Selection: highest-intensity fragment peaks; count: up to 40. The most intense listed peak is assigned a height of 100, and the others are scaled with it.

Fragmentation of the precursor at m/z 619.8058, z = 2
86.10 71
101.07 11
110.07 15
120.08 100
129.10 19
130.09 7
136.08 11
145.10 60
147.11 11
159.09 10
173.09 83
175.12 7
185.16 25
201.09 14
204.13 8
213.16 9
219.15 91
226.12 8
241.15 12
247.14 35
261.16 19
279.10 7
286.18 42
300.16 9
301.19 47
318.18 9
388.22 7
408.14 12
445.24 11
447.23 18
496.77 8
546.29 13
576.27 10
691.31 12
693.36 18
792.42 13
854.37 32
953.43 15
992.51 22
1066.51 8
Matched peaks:
* 86.10 = immonium L/I
* 129.10 = y1-H2O
* 130.09 = y1-NH3
* 136.08 = immonium Y
* 145.10 = a2
* 147.11 = y1
* 159.09 = immonium W
* 173.09 = b2
* 185.16 = internal LV-CO
* 213.16 = internal LV
* 261.16 = y2
* 279.10 = internal YD
* 286.18 = b3
* 408.14 = internal YDE
* 447.23 = y3
* 576.27 = y4
* 691.31 = y5
* 854.37 = y6
* 953.43 = y7
* 1066.51 = y8
Candidate: TALVYDEWNK
Chance of being right: 0.99
Alternatives: none found
Calculated mass: 1237.5979 Da
Precursor error: -0.7 ppm
Share of listed intensity explained: 51%
Cleavages seen: 8 of 9
Source protein: DUF488 domain-containing protein (A6E75_21245, A0A2T9QE81)
Position in protein: 33-42
Organism: Salmonella enterica
Precursor neutral mass: 1237.597 Da
Residues whose order the peaks leave open: T1-A2

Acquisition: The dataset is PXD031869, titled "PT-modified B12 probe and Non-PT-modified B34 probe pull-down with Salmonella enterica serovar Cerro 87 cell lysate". The sample was sourced from Salmonella enterica subsp. enterica serovar Cerro. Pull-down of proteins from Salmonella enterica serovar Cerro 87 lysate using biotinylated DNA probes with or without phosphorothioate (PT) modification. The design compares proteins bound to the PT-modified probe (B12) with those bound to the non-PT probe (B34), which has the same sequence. Cleavage enzyme: trypsin. Instrument: Q Exactive.